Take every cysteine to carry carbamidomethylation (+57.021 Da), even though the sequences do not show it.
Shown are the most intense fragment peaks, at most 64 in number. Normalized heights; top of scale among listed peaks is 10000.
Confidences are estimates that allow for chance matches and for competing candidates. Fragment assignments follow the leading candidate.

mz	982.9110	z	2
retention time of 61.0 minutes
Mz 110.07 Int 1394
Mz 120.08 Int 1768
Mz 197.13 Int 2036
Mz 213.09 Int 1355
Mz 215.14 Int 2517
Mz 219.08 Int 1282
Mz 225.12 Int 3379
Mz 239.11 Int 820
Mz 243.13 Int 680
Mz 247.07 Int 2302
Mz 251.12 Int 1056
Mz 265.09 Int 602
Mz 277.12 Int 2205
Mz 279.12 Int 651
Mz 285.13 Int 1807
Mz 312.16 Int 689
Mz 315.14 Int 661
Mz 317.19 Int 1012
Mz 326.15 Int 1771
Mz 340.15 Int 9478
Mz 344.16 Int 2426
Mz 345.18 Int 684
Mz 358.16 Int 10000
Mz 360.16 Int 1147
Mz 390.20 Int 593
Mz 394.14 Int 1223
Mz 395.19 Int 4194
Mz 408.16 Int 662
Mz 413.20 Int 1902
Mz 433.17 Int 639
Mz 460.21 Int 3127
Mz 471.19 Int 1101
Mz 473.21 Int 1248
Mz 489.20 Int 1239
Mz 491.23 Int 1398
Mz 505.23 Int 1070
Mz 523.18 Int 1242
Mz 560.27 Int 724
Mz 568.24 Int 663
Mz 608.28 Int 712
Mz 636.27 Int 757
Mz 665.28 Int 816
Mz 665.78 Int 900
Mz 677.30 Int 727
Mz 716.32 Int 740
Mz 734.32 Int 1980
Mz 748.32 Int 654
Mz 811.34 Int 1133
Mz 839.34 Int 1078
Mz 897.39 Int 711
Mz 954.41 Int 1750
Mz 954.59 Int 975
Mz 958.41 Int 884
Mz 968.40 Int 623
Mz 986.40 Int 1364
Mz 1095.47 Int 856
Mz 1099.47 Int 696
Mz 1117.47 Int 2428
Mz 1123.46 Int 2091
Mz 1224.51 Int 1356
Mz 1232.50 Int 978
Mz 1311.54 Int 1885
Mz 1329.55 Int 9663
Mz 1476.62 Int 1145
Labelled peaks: y(3) = 344.16; y(4) = 491.23; y(5) = 677.30; y(6) = 734.32; y(7) = 897.39; y(8) = 954.41; y(9) = 1117.47; y(10) = 1232.50; y(11) = 1329.55; y(11)++ = 665.28; y(12) = 1476.62; b(2) = 243.13; b(3) = 358.16; b(4) = 489.20; b(5) = 636.27; y(3)-H2O = 326.15; y(4)-H2O = 473.21; y(6)-H2O = 716.32; y(9)-H2O = 1099.47; y(11)-H2O = 1311.54; b(2)-H2O = 225.12; b(3)-H2O = 340.15; b(4)-H2O = 471.19; a(2) = 215.14; a(5) = 608.28; internal PD = 213.09; internal DM-CO = 219.08; internal HT = 239.11; internal DM = 247.07; internal MF-CO = 251.12; internal MF = 279.12; internal FH = 285.13; internal LDM = 360.16; internal DMF = 394.14; internal PDYG = 433.17; imm. H = 110.07; imm. F = 120.08; y(11)++ iso1 = 665.78
Putative peptide: ELDMFPDYGYGWFHTS, 0.99
Mods: none; Elemental formula: C93H117N19O27S; Bonds covered: 12 of 15; From protein: D-amino-acid oxidase (DAO, P14920); Protein positions: 121-136; Protein's organism: Homo sapiens; Neutral mass: 1963.807 Da; Order taken from the database: E1-L2, H14-S16

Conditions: Organism(s): Homo sapiens. The experiment used HCD for fragmentation.